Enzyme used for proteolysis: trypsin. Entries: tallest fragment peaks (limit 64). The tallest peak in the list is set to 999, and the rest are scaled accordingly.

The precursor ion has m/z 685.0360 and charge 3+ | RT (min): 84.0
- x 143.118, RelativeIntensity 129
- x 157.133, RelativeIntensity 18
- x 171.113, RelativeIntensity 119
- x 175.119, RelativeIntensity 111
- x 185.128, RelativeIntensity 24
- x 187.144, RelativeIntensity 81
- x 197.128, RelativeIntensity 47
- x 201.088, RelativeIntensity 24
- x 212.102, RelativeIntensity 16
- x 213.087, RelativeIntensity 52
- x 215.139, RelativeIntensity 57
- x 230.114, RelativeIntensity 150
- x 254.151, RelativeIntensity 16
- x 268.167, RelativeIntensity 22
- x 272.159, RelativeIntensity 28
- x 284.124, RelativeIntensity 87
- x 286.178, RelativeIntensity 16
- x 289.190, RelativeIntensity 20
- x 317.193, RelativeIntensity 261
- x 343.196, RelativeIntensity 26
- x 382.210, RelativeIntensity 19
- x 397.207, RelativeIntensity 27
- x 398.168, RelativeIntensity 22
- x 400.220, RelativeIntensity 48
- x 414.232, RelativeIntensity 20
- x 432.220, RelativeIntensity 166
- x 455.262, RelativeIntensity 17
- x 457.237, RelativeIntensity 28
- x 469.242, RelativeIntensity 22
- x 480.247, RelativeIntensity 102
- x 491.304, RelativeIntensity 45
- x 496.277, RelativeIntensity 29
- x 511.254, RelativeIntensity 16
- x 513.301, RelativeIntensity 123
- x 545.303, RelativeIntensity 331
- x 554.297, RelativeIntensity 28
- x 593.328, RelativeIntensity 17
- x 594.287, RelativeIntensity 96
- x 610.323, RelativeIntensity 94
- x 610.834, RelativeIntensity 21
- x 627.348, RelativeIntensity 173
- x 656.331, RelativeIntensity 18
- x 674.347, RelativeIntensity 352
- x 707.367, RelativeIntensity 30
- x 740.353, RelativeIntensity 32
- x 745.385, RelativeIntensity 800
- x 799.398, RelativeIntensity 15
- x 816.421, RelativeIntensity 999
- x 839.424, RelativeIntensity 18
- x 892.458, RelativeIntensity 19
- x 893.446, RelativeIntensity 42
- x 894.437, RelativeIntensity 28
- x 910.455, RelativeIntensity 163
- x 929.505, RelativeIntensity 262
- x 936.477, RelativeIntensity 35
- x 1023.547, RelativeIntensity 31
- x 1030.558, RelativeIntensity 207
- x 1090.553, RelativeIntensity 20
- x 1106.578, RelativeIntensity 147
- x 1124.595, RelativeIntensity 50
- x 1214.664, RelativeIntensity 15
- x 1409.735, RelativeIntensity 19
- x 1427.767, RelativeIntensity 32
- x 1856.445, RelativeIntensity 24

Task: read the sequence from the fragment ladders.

Given a precursor m/z of 685.0360 and a charge of 3+, the neutral mass equals 2052.086 Da.

y-ion ladder, read starting at the C-terminus, from H2O plus a proton (19.018):
y1 175.119: +156.101 = R
y3 317.193: +142.074 = tentatively A + A
y4 432.220: +115.027 = D
y5 545.303: +113.083 = L/I
y6 674.347: +129.044 = E
y7 745.385: +71.038 = A
y8 816.421: +71.036 = A
y9 929.505: +113.084 = L/I
y10 1030.558: +101.053 = T
y12 1214.664: +184.106 = a gap consistent with A + L/I
Final y -> MH+: 838.43 = an open gap

Take a proton (1.007) as the start and read the b series from the N-terminus:
b2 171.113: +170.106 = a gap consistent with A + V, or G + L/I
b3 272.159: +101.046 = T
b4 400.220: +128.061 = Q
b5 513.301: +113.081 = L/I
b6 627.348: +114.047 = N
b8 839.424: +212.076 = a gap consistent with D + P
b9 910.455: +71.031 = A
b10 1023.547: +113.092 = L/I
b11 1124.595: +101.048 = T

Result: {170.106}TQLN{212.076}ALTLAAELD{142.074}R, incomplete where a mass is shown. I and L are not distinguished.

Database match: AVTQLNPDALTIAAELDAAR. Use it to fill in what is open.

AV weighs 170.106, for the gap of 170.106.
PD weighs 212.080, for the gap of 212.076.
AA weighs 142.074, for the gap of 142.074.
The whole peptide comes to 2052.085 Da, against 2052.086 measured.

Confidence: 0.99
Matched peaks: y1 175.12; y3 317.19; y4 432.22; y5 545.30; y6 674.35; y7 745.39; y8 816.42; y9 929.51; y10 1030.56; y12 1214.66; b2 171.11; b3 272.16; b4 400.22; b5 513.30; b6 627.35; b8 839.42; b9 910.46; b10 1023.55; b11 1124.60; y6-H2O 656.33; y8-NH3 799.40; y14-NH3 1409.74; b3-H2O 254.15; b4-H2O 382.21; b5-NH3 496.28; b6-NH3 610.32; b7-NH3 707.37; b9-H2O 892.46; b9-NH3 893.45; b11-H2O 1106.58; a2 143.12; AL-CO internal 157.13; AL internal 185.13; LT-CO internal 187.14; LT-H2O internal 197.13; AE internal 201.09; NP internal 212.10; PD internal 213.09; LT internal 215.14; TQ internal 230.11; ALT-H2O internal 268.17; PDA internal 284.12; ALT internal 286.18; TQL internal 343.20; PDAL internal 397.21; NPDA internal 398.17; TQLN internal 457.24